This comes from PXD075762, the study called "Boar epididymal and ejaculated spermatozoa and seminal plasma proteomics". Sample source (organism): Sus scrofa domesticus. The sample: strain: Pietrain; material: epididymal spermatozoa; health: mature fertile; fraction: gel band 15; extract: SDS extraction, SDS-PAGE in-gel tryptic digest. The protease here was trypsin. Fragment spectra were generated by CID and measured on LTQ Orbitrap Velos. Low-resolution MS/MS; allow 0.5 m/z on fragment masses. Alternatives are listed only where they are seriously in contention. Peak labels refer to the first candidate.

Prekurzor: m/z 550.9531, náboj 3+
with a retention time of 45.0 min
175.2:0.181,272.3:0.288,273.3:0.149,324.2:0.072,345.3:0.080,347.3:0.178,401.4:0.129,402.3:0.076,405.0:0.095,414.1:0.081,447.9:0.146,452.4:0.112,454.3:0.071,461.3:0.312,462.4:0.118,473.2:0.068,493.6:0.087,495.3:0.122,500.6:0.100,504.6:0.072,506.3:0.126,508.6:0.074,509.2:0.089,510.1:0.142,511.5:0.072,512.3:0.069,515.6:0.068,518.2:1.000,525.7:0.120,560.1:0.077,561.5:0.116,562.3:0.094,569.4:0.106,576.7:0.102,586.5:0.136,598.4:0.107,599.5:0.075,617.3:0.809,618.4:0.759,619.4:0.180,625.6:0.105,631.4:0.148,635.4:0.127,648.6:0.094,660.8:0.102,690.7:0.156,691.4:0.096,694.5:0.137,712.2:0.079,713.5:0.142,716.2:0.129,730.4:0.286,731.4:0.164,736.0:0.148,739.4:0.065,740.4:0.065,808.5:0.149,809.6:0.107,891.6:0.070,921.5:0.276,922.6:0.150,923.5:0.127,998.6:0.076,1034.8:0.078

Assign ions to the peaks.
175.2 y1, 272.3 y2, 401.4 y3, 617.3 y5, 730.4 y6, 808.5 b7, 405.0 b7(2+), 921.5 b8, 461.3 b8(2+), 1034.8 b9, 518.2 b9(2+), 561.5 b10(2+), 690.7 b12(2+), 713.5 y6-NH3, 452.4 b8-H2O(2+), 347.3 b6(2+) or b3-H2O, 731.4 y6 isotope, 922.6 b8 isotope

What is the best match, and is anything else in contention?
NIHVTQDLLSEEPR
Posterior probability: 99%

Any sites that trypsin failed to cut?
The peptide contains none.

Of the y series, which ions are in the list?
y1, y2, y3, y5 and y6.

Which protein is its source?
Leucine-rich repeat-containing protein 51 (LRRC51, A0A8D0W330), residues 22 to 35 (other genes whose proteins hold it: 3).

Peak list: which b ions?
b7, b8, b9, b10 and b12.